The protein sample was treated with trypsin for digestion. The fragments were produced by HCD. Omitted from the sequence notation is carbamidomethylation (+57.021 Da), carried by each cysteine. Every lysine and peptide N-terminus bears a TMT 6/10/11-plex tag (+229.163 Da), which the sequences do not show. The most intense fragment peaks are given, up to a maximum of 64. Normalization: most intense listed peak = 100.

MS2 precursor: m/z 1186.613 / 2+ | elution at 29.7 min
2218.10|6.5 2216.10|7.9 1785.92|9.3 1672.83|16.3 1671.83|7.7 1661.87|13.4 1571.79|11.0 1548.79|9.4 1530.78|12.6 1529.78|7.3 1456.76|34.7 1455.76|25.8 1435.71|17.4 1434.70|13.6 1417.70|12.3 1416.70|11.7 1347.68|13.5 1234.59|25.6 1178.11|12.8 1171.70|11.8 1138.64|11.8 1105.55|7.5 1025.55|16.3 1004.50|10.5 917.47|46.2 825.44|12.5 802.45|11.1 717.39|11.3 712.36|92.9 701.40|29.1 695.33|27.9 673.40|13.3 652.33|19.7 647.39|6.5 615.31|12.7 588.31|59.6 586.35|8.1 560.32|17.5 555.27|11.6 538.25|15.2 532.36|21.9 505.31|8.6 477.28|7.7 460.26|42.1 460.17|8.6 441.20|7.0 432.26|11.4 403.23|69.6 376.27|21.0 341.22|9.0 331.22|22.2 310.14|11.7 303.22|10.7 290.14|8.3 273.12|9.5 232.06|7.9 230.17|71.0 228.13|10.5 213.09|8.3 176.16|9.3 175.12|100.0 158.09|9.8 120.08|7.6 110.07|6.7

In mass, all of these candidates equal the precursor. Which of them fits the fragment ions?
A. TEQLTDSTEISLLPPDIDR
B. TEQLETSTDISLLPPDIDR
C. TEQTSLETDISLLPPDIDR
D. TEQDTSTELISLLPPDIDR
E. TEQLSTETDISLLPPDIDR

Final answer: A, TEQLTDSTEISLLPPDIDR. Matches (b and y ions) = 21 for A, 16 for B, 14 for C, 14 for D and 16 for E.

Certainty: high
Peak assignments: 175.12 is y1, 712.36 is y6, 230.17 is intact tag, 403.23 is y3, 588.31 is b3, 917.47 is b6, 460.26 is b2, 1456.76 is y13 13C, 701.40 is b4, 695.33 is y6-NH3, 1455.76 is y13, 1234.59 is b9, 331.22 is b1, 560.32 is a3, 1435.71 is b11 13C, 1025.55 is y9, 538.25 is internal-PPDID, 1434.70 is b11, 1347.68 is b10, 673.40 is a4, 615.31 is y5, 1530.78 is b12-H2O 13C, 825.44 is y7, 1417.70 is b11-H2O 13C, 1138.64 is y10, 310.14 is internal-PPD, 1416.70 is b11-H2O, 432.26 is a2, 802.45 is b5, 303.22 is a1, 1004.50 is b7, 158.09 is y1-NH3, 273.12 is y2-NH3, 213.09 is internal-PD, 290.14 is y2, 1671.83 is y15, 1105.55 is b8, 1529.78 is b12-H2O, 441.20 is internal-PDID